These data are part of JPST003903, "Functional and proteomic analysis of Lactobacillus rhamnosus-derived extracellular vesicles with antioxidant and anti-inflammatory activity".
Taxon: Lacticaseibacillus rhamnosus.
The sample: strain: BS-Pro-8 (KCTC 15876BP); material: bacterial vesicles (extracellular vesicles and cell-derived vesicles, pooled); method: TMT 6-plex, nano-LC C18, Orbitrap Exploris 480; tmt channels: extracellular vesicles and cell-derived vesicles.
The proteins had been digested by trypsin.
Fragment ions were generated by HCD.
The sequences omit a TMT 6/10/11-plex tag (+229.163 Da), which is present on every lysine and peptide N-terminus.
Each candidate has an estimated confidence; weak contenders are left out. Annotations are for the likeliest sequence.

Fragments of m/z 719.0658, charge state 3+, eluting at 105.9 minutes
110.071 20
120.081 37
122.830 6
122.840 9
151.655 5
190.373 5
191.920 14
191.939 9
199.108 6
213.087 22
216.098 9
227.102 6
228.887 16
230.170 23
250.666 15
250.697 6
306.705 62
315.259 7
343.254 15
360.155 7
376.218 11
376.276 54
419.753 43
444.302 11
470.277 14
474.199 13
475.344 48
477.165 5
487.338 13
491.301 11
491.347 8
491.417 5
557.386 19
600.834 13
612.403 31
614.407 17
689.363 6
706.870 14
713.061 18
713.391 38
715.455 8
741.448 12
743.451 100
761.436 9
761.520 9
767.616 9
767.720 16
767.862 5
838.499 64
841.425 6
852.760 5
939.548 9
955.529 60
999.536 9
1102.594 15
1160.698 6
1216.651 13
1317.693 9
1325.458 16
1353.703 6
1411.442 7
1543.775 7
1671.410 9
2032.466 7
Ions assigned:
* 376.28 = y1
* 475.34 = y2
* 612.40 = y3
* 306.71 = y3²⁺
* 741.45 = y4
* 838.50 = y5
* 419.75 = y5²⁺
* 939.55 = y6
* 470.28 = y6²⁺
* 600.83 = y8²⁺
* 706.87 = y10²⁺
* 343.25 = b1
* 444.30 = b2
* 557.39 = b3
* 614.41 = b4
* 743.45 = b5
* 955.53 = b7
* 1102.59 = b8
* 1216.65 = b9
* 1317.69 = b10
* 1543.78 = b12
* 315.26 = a1
* 715.46 = a5
* 713.06 = parent-H2O³⁺
* 713.39 = parent-NH3³⁺
* 199.11 = internal TP
* 213.09 = internal PD
* 216.10 = internal NT
* 227.10 = internal EP
* 360.16 = internal PDF
* 474.20 = internal PDFN
* 110.07 = immonium H
* 120.08 = immonium F
* 230.17 = intact tag
Interpretation: LTLGEPDFNTPEHVK, probability 0.99
Calculated monoisotopic mass: 2154.1727 Da | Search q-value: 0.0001 | Residues the ladder does not order: P6-D7